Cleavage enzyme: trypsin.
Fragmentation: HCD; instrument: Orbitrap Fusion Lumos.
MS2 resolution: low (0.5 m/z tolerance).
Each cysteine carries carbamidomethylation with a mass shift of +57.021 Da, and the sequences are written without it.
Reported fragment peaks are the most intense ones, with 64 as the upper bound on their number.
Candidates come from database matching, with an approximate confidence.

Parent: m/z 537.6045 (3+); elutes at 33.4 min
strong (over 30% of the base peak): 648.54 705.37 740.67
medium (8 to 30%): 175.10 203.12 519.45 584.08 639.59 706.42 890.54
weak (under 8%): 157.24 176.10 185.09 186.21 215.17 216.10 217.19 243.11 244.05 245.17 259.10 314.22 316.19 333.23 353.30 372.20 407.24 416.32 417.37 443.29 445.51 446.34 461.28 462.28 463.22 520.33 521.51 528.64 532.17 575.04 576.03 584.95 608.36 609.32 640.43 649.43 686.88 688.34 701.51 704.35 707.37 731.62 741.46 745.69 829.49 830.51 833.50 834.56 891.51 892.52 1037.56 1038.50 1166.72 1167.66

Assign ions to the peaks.
- y4, 461.28
- y5, 608.36
- y6, 705.37
- y6^2, 353.30
- y7, 833.50
- y8, 890.54
- y9, 1037.56
- y9^2, 519.45
- y10, 1166.72
- y10^2, 584.08
- y11^2, 648.54
- y13^2, 740.67
- b2, 203.12
- b3, 316.19
- y4-H2O, 443.29
- y6-NH3, 688.34
- y11-H2O^2, 639.59
- b2-H2O, 185.09
- y1 or a2, 175.10
- y4 isotope, 462.28
- y5 isotope, 609.32
- y6 isotope, 706.42
- y7 isotope, 834.56
- y8 isotope, 891.51
- y9 isotope, 1038.50
- y10 isotope, 1167.66

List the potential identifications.
#1 MALEEFGKPFGTQR (firm)

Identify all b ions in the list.
b2 and b3.